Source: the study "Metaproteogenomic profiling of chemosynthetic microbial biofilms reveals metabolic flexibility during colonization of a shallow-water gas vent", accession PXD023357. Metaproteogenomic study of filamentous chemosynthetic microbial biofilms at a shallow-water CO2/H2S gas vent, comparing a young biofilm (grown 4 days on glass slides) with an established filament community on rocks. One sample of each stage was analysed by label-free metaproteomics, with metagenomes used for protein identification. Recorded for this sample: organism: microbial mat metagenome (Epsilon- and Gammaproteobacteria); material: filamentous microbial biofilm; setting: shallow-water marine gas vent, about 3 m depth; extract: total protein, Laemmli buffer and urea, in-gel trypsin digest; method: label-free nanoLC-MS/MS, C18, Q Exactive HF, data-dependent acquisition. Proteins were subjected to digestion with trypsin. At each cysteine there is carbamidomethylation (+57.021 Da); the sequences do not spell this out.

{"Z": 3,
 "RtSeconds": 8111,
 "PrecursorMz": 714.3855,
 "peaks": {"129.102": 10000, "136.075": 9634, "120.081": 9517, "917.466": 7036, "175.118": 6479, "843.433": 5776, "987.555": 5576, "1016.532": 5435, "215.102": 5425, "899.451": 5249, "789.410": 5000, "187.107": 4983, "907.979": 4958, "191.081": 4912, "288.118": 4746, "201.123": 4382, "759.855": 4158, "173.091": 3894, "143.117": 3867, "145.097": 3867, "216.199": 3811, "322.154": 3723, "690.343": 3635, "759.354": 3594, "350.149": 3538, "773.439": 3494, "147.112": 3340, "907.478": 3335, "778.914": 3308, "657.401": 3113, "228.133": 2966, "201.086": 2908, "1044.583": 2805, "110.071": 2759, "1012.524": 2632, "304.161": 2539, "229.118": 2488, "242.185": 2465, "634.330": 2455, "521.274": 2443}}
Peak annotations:
y1 175.118
a2 201.123
b2 229.118
y2 304.161
y5 690.343
y6 789.410
y7-H2O 899.451
y7 917.466
b9 1012.524
y8 1016.532
Proposed sequence: DILKEGQEVIVQVQ(deam)KEER
Confidence: medium
Close rivals: -